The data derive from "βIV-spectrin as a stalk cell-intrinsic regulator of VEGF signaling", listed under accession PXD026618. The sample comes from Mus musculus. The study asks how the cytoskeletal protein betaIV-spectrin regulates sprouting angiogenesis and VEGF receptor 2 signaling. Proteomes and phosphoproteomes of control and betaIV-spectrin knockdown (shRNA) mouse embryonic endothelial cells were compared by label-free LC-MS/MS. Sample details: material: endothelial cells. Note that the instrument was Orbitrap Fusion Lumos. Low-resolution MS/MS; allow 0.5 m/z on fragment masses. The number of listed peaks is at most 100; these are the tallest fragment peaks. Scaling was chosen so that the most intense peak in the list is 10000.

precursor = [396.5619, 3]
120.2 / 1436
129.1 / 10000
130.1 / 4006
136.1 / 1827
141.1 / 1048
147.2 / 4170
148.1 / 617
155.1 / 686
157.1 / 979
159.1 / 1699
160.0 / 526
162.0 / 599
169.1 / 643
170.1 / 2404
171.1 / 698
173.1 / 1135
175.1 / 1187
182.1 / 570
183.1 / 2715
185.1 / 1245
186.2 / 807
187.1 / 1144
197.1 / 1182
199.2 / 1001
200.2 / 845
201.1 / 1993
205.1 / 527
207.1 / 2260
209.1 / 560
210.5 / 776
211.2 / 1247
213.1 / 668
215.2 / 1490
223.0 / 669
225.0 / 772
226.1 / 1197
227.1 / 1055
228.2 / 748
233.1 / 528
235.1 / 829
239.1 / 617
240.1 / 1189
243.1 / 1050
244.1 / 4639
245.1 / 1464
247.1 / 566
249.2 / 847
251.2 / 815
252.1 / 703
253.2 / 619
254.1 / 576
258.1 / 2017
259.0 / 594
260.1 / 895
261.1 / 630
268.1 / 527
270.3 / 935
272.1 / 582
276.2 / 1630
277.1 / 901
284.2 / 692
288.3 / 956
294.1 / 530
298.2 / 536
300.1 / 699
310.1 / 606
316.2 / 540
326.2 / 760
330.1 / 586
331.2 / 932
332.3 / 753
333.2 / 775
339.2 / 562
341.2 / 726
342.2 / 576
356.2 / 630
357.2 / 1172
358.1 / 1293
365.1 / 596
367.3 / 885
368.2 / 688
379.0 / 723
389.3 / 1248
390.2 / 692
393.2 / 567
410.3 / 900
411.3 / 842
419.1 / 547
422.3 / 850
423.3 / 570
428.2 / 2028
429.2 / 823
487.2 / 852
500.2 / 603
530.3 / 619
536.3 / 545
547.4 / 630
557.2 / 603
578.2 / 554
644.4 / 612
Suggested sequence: AKPLM(ox)ELIEK (firm, 99%)
Mods: oxidation on M5
Monoisotopic mass: 1186.6631 Da
Share of listed intensity explained: 19%
Taxon: Mus musculus
Neutral mass: 1186.664 Da
Order not fixed by the main ion series: A1-L4, M5-L7
Peaks accounted for: y1-H2O at 129.1; y1 at 147.2; b2-NH3 at 183.1; y2 at 276.2; y3 at 389.3; b4 at 410.3